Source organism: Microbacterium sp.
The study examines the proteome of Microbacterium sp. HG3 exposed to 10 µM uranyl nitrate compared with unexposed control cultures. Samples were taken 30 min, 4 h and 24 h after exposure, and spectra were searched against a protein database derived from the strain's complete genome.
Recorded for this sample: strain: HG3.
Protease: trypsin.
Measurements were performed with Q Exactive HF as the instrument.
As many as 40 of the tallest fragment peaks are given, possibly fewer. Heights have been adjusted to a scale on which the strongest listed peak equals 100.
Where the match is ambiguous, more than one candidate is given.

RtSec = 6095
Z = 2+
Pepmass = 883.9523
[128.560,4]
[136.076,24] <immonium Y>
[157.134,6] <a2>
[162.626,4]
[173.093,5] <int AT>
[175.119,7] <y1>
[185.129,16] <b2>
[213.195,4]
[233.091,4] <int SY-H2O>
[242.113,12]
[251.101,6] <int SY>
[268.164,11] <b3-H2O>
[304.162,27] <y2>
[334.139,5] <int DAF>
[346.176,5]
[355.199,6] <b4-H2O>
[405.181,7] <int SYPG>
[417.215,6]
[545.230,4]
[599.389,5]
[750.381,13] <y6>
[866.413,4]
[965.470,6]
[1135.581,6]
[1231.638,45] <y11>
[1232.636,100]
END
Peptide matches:
  IATSYPGLVDAFLDER (probable)
Molecular formula: C80H123N19O26 | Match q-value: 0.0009